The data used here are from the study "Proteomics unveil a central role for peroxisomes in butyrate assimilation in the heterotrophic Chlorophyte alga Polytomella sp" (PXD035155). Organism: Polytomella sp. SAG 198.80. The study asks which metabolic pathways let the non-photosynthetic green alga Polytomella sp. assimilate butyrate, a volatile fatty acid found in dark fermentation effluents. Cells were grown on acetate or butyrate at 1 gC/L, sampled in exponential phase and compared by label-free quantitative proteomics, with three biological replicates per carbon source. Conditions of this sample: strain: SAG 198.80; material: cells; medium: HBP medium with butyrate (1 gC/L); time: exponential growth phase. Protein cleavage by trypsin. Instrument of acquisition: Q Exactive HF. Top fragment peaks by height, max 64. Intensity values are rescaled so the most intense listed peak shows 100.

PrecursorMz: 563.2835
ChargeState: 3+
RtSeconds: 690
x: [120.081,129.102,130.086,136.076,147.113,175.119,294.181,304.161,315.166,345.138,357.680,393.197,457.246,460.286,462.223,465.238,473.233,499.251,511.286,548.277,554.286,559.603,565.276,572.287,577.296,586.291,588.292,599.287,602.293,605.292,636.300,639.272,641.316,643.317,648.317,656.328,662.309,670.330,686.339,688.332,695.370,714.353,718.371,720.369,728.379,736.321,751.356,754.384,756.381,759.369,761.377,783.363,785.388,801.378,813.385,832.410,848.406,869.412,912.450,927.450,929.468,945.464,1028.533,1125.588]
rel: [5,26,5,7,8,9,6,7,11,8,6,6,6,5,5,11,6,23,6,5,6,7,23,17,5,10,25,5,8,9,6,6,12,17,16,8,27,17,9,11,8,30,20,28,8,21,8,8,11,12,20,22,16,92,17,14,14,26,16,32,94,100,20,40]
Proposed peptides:
* TM[+15.9949]KADPVKSQEYFK - 99%
Molecular formula: C75H118N18O24S | Bond coverage: 11 of 13 | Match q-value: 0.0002 | From protein: Peroxiredoxin (PPAR00522_LOCUS22015, A0A7S0YR55)
Matched peaks:
y7 929.468
y6 801.378
y9 1125.588
y5 714.353
y12^2 720.369
y1-H2O 129.102
b5-CH4SO 499.251
y6-H2O 783.363
y8 1028.533
y13-NH3^2 785.388
y7-NH3 912.450
b7 759.369
int. KAD 315.166
y7^2 465.238
y4 586.291
y1 147.113
y11^2 656.328
int. SQE 345.138
b7-CH4SO 695.370
immonium Y 136.076
y9-H2O^2 554.286
y5^2 357.680
y2 294.181
y3 457.246
int. KSQE 473.233
y1-NH3 130.086
immonium F 120.081
Probably co-isolated: ALNNAEKPSGEDITAR/3 at m/z 562.62, with y1 175.119, y4 460.286, y7 761.377, y8 848.406, y9 945.464